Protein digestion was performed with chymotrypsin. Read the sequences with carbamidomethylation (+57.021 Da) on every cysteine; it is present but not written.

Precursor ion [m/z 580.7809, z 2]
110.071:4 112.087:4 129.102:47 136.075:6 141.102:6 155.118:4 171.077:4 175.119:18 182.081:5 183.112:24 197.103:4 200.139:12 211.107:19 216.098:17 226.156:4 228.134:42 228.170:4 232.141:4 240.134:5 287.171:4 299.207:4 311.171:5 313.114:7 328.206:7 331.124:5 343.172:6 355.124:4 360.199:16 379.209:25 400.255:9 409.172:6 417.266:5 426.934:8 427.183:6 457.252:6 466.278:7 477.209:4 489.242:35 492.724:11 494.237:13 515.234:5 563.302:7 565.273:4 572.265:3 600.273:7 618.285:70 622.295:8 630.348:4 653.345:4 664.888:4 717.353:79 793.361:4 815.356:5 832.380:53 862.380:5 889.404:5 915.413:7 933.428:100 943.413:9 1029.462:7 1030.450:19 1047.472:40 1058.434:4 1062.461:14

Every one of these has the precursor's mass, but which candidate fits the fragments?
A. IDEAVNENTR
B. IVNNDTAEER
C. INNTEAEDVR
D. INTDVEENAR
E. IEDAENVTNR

Selected: D, INTDVEENAR.

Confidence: 0.99
Identified fragments: R-17 immonium = 112.087, y1 = 175.119, a2 = 200.139, b2-17 = 211.107, NT internal = 216.098, b2 = 228.134, b3-18 = 311.171, NTD-18 internal = 313.114, NTD internal = 331.124, y3-17 = 343.172, y3 = 360.199, b4-17 = 427.183, y4 = 489.242, y9-18(2+) = 515.234, prec-17(2+) = 572.265, y5-18 = 600.273, y5 = 618.285, y6 = 717.353, y7-17 = 815.356, y7 = 832.380, b8 = 915.413, y8 = 933.428, y9-18 = 1029.462, y9-17 = 1030.450, y9 = 1047.472